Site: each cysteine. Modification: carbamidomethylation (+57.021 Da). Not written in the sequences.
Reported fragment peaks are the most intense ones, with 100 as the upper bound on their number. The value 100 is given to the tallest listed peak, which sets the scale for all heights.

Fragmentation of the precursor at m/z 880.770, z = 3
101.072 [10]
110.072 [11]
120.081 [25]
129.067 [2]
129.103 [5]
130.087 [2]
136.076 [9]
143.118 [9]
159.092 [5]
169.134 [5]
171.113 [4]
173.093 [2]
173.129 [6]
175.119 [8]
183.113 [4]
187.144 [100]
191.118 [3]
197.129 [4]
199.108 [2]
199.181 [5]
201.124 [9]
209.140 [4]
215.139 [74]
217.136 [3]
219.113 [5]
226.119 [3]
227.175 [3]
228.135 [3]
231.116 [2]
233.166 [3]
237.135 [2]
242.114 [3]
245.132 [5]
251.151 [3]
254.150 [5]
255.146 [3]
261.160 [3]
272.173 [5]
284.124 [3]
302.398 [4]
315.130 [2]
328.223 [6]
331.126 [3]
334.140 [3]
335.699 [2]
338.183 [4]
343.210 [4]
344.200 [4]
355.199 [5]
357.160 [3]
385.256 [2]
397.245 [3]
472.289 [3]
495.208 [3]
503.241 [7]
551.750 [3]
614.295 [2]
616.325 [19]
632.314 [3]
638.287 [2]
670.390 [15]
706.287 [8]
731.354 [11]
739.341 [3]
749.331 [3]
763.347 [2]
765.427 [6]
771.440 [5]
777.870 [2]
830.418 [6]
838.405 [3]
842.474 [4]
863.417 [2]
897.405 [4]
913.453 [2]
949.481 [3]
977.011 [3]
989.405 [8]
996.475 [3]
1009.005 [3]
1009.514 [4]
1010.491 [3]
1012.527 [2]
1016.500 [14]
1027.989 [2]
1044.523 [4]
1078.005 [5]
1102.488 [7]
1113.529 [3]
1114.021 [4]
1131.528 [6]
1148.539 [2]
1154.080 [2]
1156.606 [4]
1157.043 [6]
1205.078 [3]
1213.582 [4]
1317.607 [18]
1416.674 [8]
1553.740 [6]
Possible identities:
#1 TLLSATNDASLHVWDWVDLCAPR, probability 99%
Intensity explained: 59%
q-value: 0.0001
From protein: Integrator complex assembly factor WDR73 (WDR73, Q6P4I2)
Location: 356-378
Species: Homo sapiens
Labelled peaks: 175.119 -> y1; 272.173 -> y2; 343.210 -> y3; 503.241 -> y4; 616.325 -> y5; 731.354 -> y6; 830.418 -> y7; 1016.500 -> y8; 1131.528 -> y9; 1317.607 -> y10; 1416.674 -> y11; 1553.740 -> y12; 1078.005 -> y18++; 1113.529 -> y19++; 1157.043 -> y20++; 1213.582 -> y21++; 215.139 -> b2; 328.223 -> b3; 255.146 -> y2-NH3; 1148.539 -> y20-NH3++; 1205.078 -> y21-NH3++; 197.129 -> b2-H2O; 397.245 -> b4-H2O; 187.144 -> a2; 173.093 -> AT internal; 173.129 -> LS-CO internal; 183.113 -> LS-H2O internal; 199.181 -> LL-CO internal; 201.124 -> LS internal; 209.140 -> HV-CO internal; 227.175 -> LL internal; 237.135 -> HV internal; 251.151 -> LH internal; 331.126 -> TND internal; 338.183 -> SLH internal; 110.072 -> imm. H; 159.092 -> imm. W; 1114.021 -> y19++ M+1

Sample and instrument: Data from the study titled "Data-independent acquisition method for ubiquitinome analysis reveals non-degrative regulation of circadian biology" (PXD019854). Organism of origin: Homo sapiens. Sample conditions: strain: U2OS; material: cells; treatment: MG132 (proteasome inhibitor); dose: 10 µM; time: 4 h; medium: DMEM with 10% fetal bovine serum; extract: diGly (K-ε-GG) antibody enrichment; fraction: pool P1. Proteins were proteolysed with trypsin. Spectra from Q Exactive, fragmentation method HCD.